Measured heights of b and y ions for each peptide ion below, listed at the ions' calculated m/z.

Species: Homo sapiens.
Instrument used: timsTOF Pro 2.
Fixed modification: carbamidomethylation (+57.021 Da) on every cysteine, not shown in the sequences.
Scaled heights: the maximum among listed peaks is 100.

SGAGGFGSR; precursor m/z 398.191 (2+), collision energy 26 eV
262.151, 11 "y2" | 273.119, 24 "b4" | 319.172, 23 "y3" | 330.141, 16 "b5"
466.241, 19 "y4" | 523.262, 35 "y5" | 580.284, 100 "y6" | 651.321, 32 "y7"
708.342, 39 "y8"

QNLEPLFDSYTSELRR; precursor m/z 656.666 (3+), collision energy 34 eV
243.109, 18 "b2" | 331.220, 11 "y2" | 356.193, 18 "b3" | 444.304, 5 "y3"
485.235, 25 "b4" | 506.265, 56 "y8 2+" | 563.778, 31 "y9 2+" | 637.312, 56 "y10 2+"
660.379, 19 "y5" | 693.854, 17 "y11 2+" | 695.372, 21 "b6" | 742.381, 100 "y12 2+"
761.426, 16 "y6" | 806.902, 62 "y13 2+" | 863.444, 14 "y14 2+" | 920.465, 24 "y15 2+"
957.468, 17 "b8" | 1011.522, 12 "y8" | 1483.754, 8 "y12"

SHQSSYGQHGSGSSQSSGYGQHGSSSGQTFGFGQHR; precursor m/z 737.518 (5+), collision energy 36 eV
225.098, 60 "b2" | 322.667, 47 "y5 2+" | 351.178, 60 "y6 2+" | 424.712, 55 "y7 2+"
440.236, 37 "y3" | 475.236, 68 "y8 2+" | 497.258, 69 "y4" | 506.715, 42 "b9 2+"
527.221, 40 "b5" | 535.226, 49 "b10 2+" | 578.742, 43 "b11 2+" | 611.292, 23 "y11 2+"
644.326, 33 "y5" | 650.769, 6 "b13 2+" | 694.285, 34 "b14 2+" | 698.324, 34 "y13 2+"
701.348, 100 "y6" | 726.834, 45 "y14 2+" | 747.306, 64 "b7" | 758.314, 56 "b15 2+"
795.364, 42 "y15 2+" | 801.830, 49 "b16 2+" | 845.346, 41 "b17 2+" | 848.416, 72 "y7"
859.393, 45 "y16 2+" | 875.364, 82 "b8" | 887.904, 18 "y17 2+" | 949.464, 64 "y8"
983.899, 36 "b20 2+" | 997.946, 52 "y19 2+" | 1012.423, 22 "b9" | 1041.462, 36 "y20 2+"
1047.928, 30 "b21 2+" | 1084.978, 75 "y21 2+" | 1188.485, 46 "b24 2+" | 1192.524, 35 "y23 2+"
1275.517, 39 "b26 2+" | 1308.066, 50 "y26 2+" | 1368.057, 54 "b28 2+" | 1395.640, 7 "y13"

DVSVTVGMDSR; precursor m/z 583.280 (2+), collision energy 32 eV
262.151, 59 "y2" | 302.135, 68 "b3" | 565.240, 25 "y5" | 658.341, 34 "b7"
664.308, 37 "y6" | 765.356, 100 "y7" | 864.424, 26 "y8" | 951.456, 65 "y9"

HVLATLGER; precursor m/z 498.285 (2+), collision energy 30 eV
237.135, 44 "b2" | 350.219, 19 "b3" | 361.183, 8 "y3" | 474.267, 21 "y4"
575.315, 29 "y5" | 646.352, 25 "y6" | 692.409, 19 "b7" | 759.436, 100 "y7"
858.504, 36 "y8"